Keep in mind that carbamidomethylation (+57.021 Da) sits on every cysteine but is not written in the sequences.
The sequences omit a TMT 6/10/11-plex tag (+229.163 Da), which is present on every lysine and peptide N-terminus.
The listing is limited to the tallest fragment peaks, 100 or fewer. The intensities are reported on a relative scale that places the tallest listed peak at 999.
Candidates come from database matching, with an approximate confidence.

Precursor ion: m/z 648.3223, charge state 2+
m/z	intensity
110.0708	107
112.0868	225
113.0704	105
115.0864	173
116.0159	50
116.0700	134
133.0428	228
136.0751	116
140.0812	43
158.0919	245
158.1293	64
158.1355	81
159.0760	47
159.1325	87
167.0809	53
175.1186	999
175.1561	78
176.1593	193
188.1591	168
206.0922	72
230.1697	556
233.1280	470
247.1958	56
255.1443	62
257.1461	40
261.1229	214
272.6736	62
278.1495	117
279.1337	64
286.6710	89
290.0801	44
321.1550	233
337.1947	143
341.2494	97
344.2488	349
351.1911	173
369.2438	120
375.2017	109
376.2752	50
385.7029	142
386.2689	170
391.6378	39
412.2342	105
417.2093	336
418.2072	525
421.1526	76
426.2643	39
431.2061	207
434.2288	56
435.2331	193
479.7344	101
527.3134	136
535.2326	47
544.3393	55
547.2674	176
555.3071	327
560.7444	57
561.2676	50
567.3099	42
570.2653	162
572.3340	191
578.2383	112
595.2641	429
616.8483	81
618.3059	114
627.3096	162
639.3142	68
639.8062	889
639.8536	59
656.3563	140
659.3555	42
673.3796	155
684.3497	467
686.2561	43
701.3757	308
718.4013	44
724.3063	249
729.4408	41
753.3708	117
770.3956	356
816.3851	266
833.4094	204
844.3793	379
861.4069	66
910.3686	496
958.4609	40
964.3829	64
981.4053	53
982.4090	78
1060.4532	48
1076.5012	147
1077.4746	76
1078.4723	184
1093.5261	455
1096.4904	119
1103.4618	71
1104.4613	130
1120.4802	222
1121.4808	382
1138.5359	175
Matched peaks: y_1 +R at 175.12, y_3 +PY at 435.23, y_4 +C at 595.26, y_5 +E at 724.31, y_7 +GE at 910.37, b_1 +R at 386.27, b_3 +GE at 572.33, b_4 +E at 701.38, b_4^2 at 351.19, b_5 +C at 861.41, b_5^2 at 431.21, b_6 +P at 958.46, b_6^2 at 479.73, b_7^2 +Y at 561.27, y_1-NH3 at 158.09, y_2-NH3 at 321.16, y_3-NH3 at 418.21, y_4-NH3 at 578.24, b_2-NH3 at 426.26, b_3-NH3 at 555.31, b_4-NH3 at 684.35, b_5-NH3 at 844.38, a_3 at 544.34, a_4 at 673.38, a_5 at 833.41, p-H2O^2 at 639.31, p-NH3^2 at 639.81, int(PY-CO) at 233.13, int(PY) at 261.12, int(EC) at 290.08, int(CPY) at 421.15, immonium R-NH3 at 112.09, immonium C(cam) at 133.04, immonium Y at 136.08, cleaved tag at 230.17
Match: RGEECPYR, 99%
Chemical formula: C51[13C]4H87N16[15N]O17S
Theoretical neutral mass: 1294.6291 Da
Error: +0.7 ppm
Share of listed intensity explained: 54%
Bonds covered: 6 of 7
Source protein: Pre-mRNA-splicing factor RBM22 (RBM22, Q9NW64)
Protein positions: 175-182
Species: Homo sapiens
Order taken from the database: G2-E3

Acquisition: Source organism: Homo sapiens. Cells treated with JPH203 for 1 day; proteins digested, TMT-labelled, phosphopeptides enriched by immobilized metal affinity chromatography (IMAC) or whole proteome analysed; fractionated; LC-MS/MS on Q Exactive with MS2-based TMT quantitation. Conditions of this sample: strain: KKU-213; material: biliary tract cancer cells; extract: whole proteome. Protease: trypsin. MS/MS acquired on Q Exactive.